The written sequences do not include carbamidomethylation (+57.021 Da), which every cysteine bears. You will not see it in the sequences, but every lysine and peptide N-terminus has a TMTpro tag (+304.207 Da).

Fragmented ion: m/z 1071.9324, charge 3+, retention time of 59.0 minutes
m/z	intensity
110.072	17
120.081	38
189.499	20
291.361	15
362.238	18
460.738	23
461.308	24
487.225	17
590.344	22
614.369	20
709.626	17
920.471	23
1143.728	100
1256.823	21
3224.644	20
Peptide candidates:
#1 GVEENSLDSFVFDTLIPKPITQR, probability 0.90
Modified residues: only the fixed ones | Chemical formula: C133[13C]14H235N31[15N]4O44 | Bonds covered: 7 of 22 | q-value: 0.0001 | Taxon: Mus musculus | Observed mass: 3212.775 Da | Order not fixed by the main ion series: E4-S6, L7-L15, P17-K18, P19-R23
Labelled peaks:
120.081  Imm-F
362.238  b1
461.308  b2
590.344  b3
614.369  y5
920.471  b6
1143.728  y7
1256.823  y8

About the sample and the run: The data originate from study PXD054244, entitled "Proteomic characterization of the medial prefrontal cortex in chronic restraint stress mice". The sample is from Mus musculus. Sample conditions: material: medial prefrontal cortex. Proteins were proteolysed with trypsin. Instrument for these spectra: Orbitrap Fusion Lumos.